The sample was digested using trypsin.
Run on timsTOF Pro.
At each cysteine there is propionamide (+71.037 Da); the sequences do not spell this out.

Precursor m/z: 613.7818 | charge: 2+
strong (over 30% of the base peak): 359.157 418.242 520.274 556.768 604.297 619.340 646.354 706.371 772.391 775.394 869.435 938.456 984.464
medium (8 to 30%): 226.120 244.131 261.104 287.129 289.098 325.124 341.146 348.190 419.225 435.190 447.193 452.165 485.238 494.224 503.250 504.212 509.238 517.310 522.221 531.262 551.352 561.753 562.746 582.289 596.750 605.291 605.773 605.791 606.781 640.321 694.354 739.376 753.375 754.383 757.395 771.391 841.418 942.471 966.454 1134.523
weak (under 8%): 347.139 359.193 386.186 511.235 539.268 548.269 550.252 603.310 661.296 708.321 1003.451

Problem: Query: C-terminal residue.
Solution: Arginine (R)

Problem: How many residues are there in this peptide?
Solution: 9 residues long.

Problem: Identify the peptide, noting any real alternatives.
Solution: NCYEEVKDR
How sure: 99%

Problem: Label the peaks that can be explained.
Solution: 418.242 is y3; 517.310 is y4; 646.354 is y5; 775.394 is y6; 938.456 is y7; 289.098 is b2; 452.165 is b3; 757.395 is y6-H2O; 261.104 is a2

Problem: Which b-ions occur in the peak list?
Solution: b2 and b3.

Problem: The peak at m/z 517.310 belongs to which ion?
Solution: m/z: 517.310 | Ion: y4 | Description: the last 4 residues (VKDR), charge 1+

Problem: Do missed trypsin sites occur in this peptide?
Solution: Number missed: 1, directly after K7.